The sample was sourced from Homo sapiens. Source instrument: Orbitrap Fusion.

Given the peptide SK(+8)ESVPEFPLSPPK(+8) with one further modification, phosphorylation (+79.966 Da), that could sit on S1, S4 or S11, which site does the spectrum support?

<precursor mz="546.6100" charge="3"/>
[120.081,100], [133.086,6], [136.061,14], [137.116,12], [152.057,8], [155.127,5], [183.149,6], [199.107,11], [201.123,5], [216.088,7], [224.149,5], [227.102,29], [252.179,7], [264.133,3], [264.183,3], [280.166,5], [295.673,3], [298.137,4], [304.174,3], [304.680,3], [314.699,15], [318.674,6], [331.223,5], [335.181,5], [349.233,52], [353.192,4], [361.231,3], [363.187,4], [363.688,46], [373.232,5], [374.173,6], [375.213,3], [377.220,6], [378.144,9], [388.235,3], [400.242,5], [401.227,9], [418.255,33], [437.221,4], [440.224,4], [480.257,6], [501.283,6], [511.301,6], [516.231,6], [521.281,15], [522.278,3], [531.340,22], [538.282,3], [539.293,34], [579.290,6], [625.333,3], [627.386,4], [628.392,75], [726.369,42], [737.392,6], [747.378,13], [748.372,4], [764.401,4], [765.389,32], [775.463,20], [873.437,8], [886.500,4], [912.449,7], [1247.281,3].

The modification resides on S11; written in full, SK(+8)ESVPEFPLS(ph)PPK(+8). S11 accounts for y_6^2+ at 363.688, b_5 at 539.293 and y_6 at 726.369, which S4 cannot do. It is S11, and not S1, that fits y_6^2+ at 363.688, b_5 at 539.293 and y_6 at 726.369.

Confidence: 0.99
What each peak is: 155.127 (y_1); 252.179 (y_2); 349.233 (y_3); 516.231 (y_4); 726.369 (y_6); 363.688 (y_6^2+); 873.437 (y_7); 437.221 (y_7^2+); 224.149 (b_2); 353.192 (b_3); 440.224 (b_4); 539.293 (b_5); 318.674 (b_6^2+); 765.389 (b_7); 912.449 (b_8); 137.116 (y_1-H2O); 331.223 (y_3-H2O); 418.255 (y_4-H3PO4); 531.340 (y_5-H3PO4); 628.392 (y_6-H3PO4); 314.699 (y_6-H3PO4^2+); 775.463 (y_7-H3PO4); 388.235 (y_7-H3PO4^2+); 501.283 (y_9-H3PO4^2+); 335.181 (b_3-H2O); 521.281 (b_5-H2O); 747.378 (b_7-H2O); 511.301 (a_5); 737.392 (a_7); 199.107 (internal PE-CO); 227.102 (internal PE); 374.173 (internal PEF); 378.144 (internal PLS(ph)); 120.081 (imm. F); 522.278 (b_5-H2O isotope); 748.372 (b_7-H2O isotope)